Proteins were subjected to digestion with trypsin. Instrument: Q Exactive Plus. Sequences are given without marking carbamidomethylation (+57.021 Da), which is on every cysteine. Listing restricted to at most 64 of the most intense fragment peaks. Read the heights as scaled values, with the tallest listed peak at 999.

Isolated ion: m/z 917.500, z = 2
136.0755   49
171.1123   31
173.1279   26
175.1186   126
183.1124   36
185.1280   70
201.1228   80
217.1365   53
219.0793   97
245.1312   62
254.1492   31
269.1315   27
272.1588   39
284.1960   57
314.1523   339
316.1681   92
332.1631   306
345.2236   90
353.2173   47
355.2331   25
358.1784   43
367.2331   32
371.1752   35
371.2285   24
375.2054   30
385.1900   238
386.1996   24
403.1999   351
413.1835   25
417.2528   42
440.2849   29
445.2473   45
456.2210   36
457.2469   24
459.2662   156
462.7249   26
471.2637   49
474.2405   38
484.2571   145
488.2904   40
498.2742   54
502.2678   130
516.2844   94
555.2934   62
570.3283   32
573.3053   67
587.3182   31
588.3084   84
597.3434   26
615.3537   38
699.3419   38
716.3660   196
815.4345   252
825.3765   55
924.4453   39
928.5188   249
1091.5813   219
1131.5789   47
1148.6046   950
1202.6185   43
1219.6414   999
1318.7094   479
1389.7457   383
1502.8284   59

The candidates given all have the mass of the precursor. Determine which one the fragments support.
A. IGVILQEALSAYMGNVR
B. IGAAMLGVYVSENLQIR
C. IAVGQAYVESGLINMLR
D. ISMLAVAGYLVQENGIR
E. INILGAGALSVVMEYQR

D, i.e. ISMLAVAGYLVQENGIR. Matched b and y ion counts: 4 for A, 2 for B, 3 for C, 18 for D and 3 for E.

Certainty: 99%
Peak annotations: 175.1186 y1+ | 345.2236 y3+ | 459.2662 y4+ | 588.3084 y5+ | 716.3660 y6+ | 815.4345 y7+ | 928.5188 y8+ | 1091.5813 y9+ | 1148.6046 y10+ | 1219.6414 y11+ | 1318.7094 y12+ | 1389.7457 y13+ | 1502.8284 y14+ | 201.1228 b2+ | 332.1631 b3+ | 445.2473 b4+ | 516.2844 b5+ | 615.3537 b6+ | 699.3419 y6-NH3+ | 1131.5789 y10-NH3+ | 1202.6185 y11-NH3+ | 183.1124 b2-H2O+ | 314.1523 b3-H2O+ | 498.2742 b5-H2O+ | 597.3434 b6-H2O+ | 173.1279 a2+ | 417.2528 a4+ | 488.2904 a5+ | 171.1123 internal AV | 185.1280 internal LA | 217.1365 internal ML-CO | 219.0793 internal SM | 245.1312 internal ML | 284.1960 internal LAV | 316.1681 internal MLA | 355.2331 internal LAVA | 403.1999 internal SMLA | 136.0755 immonium Y